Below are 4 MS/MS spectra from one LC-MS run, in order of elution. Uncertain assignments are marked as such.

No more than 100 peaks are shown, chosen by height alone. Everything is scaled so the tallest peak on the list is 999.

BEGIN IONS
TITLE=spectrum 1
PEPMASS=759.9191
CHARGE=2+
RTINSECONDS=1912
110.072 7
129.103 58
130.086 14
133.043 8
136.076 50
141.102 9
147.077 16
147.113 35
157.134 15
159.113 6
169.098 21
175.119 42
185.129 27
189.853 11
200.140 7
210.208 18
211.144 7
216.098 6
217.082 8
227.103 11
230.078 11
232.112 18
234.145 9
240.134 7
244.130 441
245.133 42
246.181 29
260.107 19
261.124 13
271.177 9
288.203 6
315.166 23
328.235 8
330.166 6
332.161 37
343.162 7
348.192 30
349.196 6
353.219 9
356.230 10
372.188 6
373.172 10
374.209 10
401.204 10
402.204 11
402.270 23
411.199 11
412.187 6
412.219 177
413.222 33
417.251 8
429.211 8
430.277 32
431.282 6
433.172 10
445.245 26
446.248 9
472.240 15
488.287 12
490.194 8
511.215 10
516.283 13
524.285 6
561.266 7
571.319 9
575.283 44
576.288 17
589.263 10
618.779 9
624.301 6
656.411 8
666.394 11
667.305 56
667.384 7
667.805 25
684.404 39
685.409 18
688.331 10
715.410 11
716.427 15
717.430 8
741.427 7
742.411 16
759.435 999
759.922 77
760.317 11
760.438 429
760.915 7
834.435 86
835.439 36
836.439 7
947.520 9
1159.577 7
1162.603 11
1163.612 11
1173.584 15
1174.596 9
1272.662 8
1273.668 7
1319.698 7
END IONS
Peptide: KAGVNTIPGYDGVVK isolated at M+1
Est. probability: 99%
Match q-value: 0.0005
Ions assigned:
834.435  y8
129.103  y1-H2O
136.076  Imm-Y
684.404  b7
835.439  y8 iso1
147.113  y1
246.181  y2
402.270  y4
315.166  VNT internal
685.409  b7 iso1
1173.584  b12
130.086  y1-NH3
1162.603  y11
666.394  b7-H2O
1163.612  y11 iso1
356.230  b4
589.263  PGYDGV internal
433.172  PGYD internal
947.520  y9
1174.596  b12 iso1
571.319  b6
656.411  a7
328.235  a4
490.194  PGYDG internal
1272.662  b13
667.384  b7-NH3
836.439  y8 iso2
200.140  b2
240.134  b3-NH3
1273.668  b13 iso1
372.188  GVNT internal

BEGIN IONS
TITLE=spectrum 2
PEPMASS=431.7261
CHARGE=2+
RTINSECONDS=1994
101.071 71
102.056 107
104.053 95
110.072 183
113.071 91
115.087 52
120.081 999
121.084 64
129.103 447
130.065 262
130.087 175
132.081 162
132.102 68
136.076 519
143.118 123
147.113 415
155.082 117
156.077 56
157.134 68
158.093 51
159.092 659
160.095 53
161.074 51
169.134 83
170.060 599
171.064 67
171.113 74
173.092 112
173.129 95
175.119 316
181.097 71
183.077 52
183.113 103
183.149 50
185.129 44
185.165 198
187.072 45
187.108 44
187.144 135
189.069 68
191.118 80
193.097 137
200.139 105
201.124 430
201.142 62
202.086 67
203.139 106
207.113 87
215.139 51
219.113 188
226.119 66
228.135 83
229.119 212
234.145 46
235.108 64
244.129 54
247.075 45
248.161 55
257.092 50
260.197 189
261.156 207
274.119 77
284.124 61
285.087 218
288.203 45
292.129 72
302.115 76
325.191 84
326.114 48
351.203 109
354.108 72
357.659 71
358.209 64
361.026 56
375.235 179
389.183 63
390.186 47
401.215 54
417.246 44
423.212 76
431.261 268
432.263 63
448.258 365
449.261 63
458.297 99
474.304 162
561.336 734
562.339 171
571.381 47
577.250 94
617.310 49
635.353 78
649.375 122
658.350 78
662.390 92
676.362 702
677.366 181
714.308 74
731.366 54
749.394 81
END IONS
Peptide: WDSVSLR
Est. probability: 99%
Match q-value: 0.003
Ions assigned:
561.336  y5
676.362  y6
159.092  Imm-W
175.119  y1
677.366  y6 iso1
375.235  y3
562.339  y5 iso1
474.304  y4
658.350  y6-H2O
274.119  a2
302.115  b2
423.212  precursor-NH3^2+
358.209  y3-NH3
160.095  Imm-W iso1
158.093  y1-NH3
288.203  y2

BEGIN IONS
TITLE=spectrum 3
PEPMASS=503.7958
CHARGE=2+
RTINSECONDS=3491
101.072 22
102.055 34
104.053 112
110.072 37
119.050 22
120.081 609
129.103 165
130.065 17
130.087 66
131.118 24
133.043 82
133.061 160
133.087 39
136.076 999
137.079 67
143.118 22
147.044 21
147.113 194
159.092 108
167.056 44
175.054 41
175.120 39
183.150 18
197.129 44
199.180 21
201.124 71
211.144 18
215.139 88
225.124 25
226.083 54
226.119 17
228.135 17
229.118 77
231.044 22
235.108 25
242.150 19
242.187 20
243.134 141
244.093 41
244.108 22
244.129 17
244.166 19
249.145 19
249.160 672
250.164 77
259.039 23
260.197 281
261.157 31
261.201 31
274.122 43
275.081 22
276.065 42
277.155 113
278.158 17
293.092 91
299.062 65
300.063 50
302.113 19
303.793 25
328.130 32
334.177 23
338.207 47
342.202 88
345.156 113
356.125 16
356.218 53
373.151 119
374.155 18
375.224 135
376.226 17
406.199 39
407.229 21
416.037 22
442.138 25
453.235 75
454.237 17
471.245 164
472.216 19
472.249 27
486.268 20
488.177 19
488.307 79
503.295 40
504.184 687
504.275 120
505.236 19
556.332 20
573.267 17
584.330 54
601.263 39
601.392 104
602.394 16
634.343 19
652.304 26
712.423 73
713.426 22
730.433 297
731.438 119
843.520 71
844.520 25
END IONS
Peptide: YIELLDIK
Est. probability: 99%
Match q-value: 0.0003
Ions assigned:
136.076  Imm-Y
249.160  a2
730.433  y6
260.197  y2
147.113  y1
129.103  y1-H2O
471.245  ELLD internal
243.134  IE internal
375.224  y3
731.438  y6 iso1
277.155  b2
601.392  y5
342.202  LLD internal
215.139  IE-CO internal
488.307  y4
229.118  LD internal
250.164  a2 iso1
712.423  y6-H2O
843.520  y7
201.124  LD-CO internal
137.079  Imm-Y iso1
130.087  y1-NH3
356.218  IEL internal
338.207  IEL-H2O internal
406.199  b3
102.055  Imm-E
261.201  y2 iso1
472.249  ELLD internal iso1
844.520  y7 iso1
225.124  IE-H2O internal
713.426  y6-H2O iso1
242.187  y2-H2O
376.226  y3 iso1
278.158  b2 iso1
602.394  y5 iso1

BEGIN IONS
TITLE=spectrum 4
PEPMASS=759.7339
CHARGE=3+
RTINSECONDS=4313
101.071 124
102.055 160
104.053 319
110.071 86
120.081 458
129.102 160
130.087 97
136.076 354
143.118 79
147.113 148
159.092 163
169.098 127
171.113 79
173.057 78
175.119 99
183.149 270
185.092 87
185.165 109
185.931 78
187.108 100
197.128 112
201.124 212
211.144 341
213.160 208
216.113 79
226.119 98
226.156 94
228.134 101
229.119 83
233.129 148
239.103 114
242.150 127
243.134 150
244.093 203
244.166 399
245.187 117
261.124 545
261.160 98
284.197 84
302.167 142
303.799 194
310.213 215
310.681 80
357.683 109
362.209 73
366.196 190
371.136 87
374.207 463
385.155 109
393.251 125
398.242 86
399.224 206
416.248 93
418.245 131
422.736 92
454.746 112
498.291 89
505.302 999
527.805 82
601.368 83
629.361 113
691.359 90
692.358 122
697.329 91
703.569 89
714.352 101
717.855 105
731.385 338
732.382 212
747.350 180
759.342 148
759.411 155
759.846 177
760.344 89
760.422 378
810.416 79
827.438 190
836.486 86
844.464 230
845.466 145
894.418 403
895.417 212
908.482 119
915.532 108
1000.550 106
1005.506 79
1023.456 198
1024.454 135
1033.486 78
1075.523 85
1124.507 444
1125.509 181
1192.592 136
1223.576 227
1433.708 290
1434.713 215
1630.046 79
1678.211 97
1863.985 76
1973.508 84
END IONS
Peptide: (carb)-FVKANQLPLVTEFSDETAPK
Est. probability: 80%
Other possibilities: something else [20%]
Ions assigned:
120.081  Imm-F
1124.507  y10
894.418  y8
244.166  y2
731.385  b6
1433.708  y13
844.464  b7
1223.576  y11
310.213  PLV internal
1434.713  y13 iso1
732.382  b6 iso1
895.417  y8 iso1
399.224  y4-NH3
1023.456  y9
827.438  b7-NH3
366.196  b6^2+
1125.509  y10 iso1
747.350  y7
129.102  y1-H2O
102.055  Imm-E
147.113  y1
845.466  b7 iso1
302.167  b5^2+
1024.454  y9 iso1
418.245  b3
101.071  Imm-Q
357.683  b6-NH3^2+
714.352  b6-NH3
130.087  y1-NH3
226.156  y2-H2O
416.248  y4
422.736  b7^2+
398.242  y4-H2O
527.805  b9^2+

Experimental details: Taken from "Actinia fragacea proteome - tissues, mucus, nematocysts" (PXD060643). Taxon: Actinia fragacea. Conditions of this sample: extract: SDT buffer protein extract, trypsin digest. The protein sample was treated with trypsin for digestion. These are HCD spectra acquired on Q Exactive HF.